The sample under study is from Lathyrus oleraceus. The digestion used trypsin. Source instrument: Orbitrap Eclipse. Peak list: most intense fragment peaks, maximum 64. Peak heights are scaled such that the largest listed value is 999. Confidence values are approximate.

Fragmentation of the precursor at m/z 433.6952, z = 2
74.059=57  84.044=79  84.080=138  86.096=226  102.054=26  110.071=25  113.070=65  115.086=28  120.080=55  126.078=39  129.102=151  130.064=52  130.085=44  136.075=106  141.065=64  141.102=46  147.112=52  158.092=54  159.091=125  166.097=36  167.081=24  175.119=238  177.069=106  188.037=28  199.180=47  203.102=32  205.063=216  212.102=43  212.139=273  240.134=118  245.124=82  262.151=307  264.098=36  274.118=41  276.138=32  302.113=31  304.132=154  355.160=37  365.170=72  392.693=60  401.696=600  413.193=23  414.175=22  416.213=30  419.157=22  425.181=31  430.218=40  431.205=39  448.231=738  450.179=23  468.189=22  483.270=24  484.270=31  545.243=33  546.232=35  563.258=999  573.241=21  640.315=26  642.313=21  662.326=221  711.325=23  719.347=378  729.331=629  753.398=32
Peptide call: M(ox)GVDWSR
Confidence: 0.99
Modifications: oxidation on M1 | Elemental formula: C36H55N11O12S | Matched intensity: 63% | Bonds covered: 6 of 6 | From protein: Beta-glucosidase-like sfr2 (KIW84_040807, A0A9D4X830) | Taxon: Pisum sativum | Measured neutral mass: 865.376 Da | Order taken from the database: none
Peak identities:
74.059=57 [?]  84.044=79 [?]  84.080=138 [?]  86.096=226 [?]  102.054=26 [?]  110.071=25 [?]  113.070=65 [?]  115.086=28 [?]  120.080=55 [?]  126.078=39 [?]  129.102=151 [?]  130.064=52 [?]  130.085=44 [?]  136.075=106 [?]  141.065=64 [b2-64]  141.102=46 [?]  147.112=52 [?]  158.092=54 [y1-17]  159.091=125 [imm(W)]  166.097=36 [?]  167.081=24 [?]  175.119=238 [y1]  177.069=106 [a2]  188.037=28 [?]  199.180=47 [?]  203.102=32 [?]  205.063=216 [b2]  212.102=43 [?]  212.139=273 [?]  240.134=118 [b3-64]  245.124=82 [y2-17]  262.151=307 [y2]  264.098=36 [?]  274.118=41 [int(WS)]  276.138=32 [a3]  302.113=31 [int(DW)]  304.132=154 [b3]  355.160=37 [b4-64]  365.170=72 [?]  392.693=60 [?]  401.696=600 [prec-64^2]  413.193=23 [?]  414.175=22 [?]  416.213=30 [?]  419.157=22 [b4]  425.181=31 [prec-17^2]  430.218=40 [y3-18]  431.205=39 [y3-17]  448.231=738 [y3]  450.179=23 [?]  468.189=22 [?]  483.270=24 [?]  484.270=31 [?]  545.243=33 [y4-18]  546.232=35 [y4-17]  563.258=999 [y4]  573.241=21 [?]  640.315=26 [?]  642.313=21 [?]  662.326=221 [y5]  711.325=23 [?]  719.347=378 [y6]  729.331=629 [?]  753.398=32 [?]